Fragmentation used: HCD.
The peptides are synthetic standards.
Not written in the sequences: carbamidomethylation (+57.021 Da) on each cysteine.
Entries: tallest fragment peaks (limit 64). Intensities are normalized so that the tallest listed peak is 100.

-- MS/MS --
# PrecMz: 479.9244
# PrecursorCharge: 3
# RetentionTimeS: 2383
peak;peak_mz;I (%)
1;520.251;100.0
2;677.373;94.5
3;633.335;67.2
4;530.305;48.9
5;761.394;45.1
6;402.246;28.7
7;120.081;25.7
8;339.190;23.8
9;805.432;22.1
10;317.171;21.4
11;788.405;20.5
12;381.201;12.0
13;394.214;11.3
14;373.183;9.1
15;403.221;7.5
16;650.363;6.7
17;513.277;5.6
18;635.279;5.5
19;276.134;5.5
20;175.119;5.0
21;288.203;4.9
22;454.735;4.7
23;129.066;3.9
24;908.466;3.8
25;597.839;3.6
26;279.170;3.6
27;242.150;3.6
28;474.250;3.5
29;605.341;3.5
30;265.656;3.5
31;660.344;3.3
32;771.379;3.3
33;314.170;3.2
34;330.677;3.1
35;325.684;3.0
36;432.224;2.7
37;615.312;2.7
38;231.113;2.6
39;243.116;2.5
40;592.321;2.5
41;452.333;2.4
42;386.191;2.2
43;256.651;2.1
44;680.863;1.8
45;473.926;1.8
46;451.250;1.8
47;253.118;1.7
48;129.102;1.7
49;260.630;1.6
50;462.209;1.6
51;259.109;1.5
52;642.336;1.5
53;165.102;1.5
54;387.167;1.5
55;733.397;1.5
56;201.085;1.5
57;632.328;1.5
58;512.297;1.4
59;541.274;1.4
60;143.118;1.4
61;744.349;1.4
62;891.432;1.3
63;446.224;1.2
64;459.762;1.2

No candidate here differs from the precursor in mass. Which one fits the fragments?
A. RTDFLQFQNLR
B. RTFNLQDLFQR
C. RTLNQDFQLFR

RTDFLQFQNLR, listed as A. In terms of matched b and y ions, the counts are 20 for A, 2 for B and 2 for C.

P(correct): 99%
Peak identities: b4 = 520.251 | y5 = 677.373 | b5 = 633.335 | y4 = 530.305 | b6 = 761.394 | y3 = 402.246 | immonium F = 120.081 | y5++ = 339.190 | y6 = 805.432 | b5++ = 317.171 | y6-NH3 = 788.405 | b6++ = 381.201 | b3 = 373.183 | y6++ = 403.221 | y4-NH3 = 513.277 | internal QF = 276.134 | y1 = 175.119 | y2 = 288.203 | b7++ = 454.735 | b7 = 908.466 | internal LQ = 242.150 | prec-NH3+++ = 474.250 | a5 = 605.341 | y4++ = 265.656 | y5-NH3 = 660.344 | y5-NH3++ = 330.677 | prec-H2O+++ = 473.926 | y7-NH3++ = 451.250 | b4++ = 260.630 | a6 = 733.397 | b10++ = 632.328 | y4-H2O = 512.297 | b7-NH3 = 891.432 | b7-NH3++ = 446.224 | y7++ = 459.762